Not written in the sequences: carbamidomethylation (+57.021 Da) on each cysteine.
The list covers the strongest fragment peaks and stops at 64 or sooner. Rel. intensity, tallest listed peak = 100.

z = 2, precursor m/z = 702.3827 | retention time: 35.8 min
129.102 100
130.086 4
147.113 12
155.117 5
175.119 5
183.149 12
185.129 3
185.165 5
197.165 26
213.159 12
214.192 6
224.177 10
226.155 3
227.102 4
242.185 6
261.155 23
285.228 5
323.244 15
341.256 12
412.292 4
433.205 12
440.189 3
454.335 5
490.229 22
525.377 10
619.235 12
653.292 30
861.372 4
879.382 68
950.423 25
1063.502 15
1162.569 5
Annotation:
147.113 → y1
261.155 → y3
433.205 → y5
490.229 → y6
653.292 → y7
879.382 → y9
440.189 → y9++
950.423 → y10
1063.502 → y11
1162.569 → y12
242.185 → b2
341.256 → b3
454.335 → b4
525.377 → b5
129.102 → y1-H2O
130.086 → y1-NH3
861.372 → y9-H2O
224.177 → b2-H2O
323.244 → b3-H2O
214.192 → a2
185.129 → LA internal
185.165 → LV-CO internal
213.159 → LV internal
227.102 → PE internal
619.235 → PEYGGD internal
What it could be: {"KLVLAPEYGGDGGK": "very high, 99%"}
Modifications: none; Chemical formula: C63H102N16O20; Bonds covered: 9 of 13; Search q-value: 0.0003; Neutral mass: 1402.751 Da; Order not shown by the fragments: K1-L2, P6-E7, G10-D11

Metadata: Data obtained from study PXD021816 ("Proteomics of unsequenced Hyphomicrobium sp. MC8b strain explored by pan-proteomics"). The specimen is from Hyphomicrobium sp. MC8b. Sample conditions: strain: MC8b; material: cells; medium: mineral minimal medium; time: exponential phase; genome: PRJEB40967. Digestion enzyme: trypsin. MS/MS acquired on Q Exactive HF.